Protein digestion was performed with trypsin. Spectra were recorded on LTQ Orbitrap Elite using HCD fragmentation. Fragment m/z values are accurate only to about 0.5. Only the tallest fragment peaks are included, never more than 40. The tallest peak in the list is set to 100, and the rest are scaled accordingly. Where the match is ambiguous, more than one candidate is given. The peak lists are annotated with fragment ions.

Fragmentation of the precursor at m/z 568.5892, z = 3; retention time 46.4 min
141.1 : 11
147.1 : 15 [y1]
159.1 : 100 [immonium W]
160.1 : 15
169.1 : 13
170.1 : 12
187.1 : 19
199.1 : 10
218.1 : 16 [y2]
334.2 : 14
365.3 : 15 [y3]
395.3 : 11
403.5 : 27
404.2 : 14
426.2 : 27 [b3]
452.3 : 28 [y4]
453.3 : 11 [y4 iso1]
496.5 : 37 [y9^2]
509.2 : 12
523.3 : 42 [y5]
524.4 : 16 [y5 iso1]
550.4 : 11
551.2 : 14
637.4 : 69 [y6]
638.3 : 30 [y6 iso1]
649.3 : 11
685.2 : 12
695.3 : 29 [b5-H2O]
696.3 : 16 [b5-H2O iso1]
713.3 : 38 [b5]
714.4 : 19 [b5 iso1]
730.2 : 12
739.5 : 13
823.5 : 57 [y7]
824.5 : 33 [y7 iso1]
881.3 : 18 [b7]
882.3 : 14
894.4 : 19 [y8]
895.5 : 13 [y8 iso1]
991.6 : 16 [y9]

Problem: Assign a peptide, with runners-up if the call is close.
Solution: YDM(ox)WTPAWNASFAK (prob. 0.99)

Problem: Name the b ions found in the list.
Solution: b3, b5 and b7.